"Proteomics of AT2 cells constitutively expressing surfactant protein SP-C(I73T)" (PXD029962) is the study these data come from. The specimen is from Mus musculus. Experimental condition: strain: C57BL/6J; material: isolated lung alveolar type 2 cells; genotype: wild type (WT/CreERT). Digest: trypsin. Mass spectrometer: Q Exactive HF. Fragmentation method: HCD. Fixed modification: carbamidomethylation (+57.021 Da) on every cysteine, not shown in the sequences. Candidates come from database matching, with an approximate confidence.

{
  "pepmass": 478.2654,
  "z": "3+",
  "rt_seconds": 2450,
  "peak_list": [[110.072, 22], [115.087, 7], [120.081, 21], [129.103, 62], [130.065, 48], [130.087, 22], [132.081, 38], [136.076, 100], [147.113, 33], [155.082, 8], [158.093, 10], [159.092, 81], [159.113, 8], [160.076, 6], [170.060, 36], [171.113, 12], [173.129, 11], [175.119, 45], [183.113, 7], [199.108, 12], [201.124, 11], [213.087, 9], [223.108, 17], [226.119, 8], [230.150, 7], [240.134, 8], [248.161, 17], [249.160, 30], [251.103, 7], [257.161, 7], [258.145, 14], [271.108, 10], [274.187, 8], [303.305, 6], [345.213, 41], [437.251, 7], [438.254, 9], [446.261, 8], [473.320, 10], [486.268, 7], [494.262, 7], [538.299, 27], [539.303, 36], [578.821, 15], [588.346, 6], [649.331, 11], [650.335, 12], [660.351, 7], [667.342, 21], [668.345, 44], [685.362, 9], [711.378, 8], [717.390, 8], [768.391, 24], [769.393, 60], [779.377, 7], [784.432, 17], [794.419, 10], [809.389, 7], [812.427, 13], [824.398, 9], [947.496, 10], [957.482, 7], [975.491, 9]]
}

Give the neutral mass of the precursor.
Subtract 1.00728 from the m/z and multiply the result by 3: 1431.774 Da.

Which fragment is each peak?
Imm-Y (136.076) | y1-H2O (129.103) | y3 (345.213) | y1 (147.113) | a2 (249.160) | y1-NH3 (130.087) | y2 (248.161) | y10++ (578.821) | y4 (446.261) | y2-H2O (230.150) | internal SLRE (486.268) | y11++ (660.351) | b8++ (494.262)

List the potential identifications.
1) IYSLREPQTPTK, probability 0.99
Likely also present: WTETYVR, charge 2, m/z 477.74; its peaks: y1 (175.119) | y2 (274.187) | y3 (437.251) | y4 (538.299) | y5 (667.342) | y6 (768.391)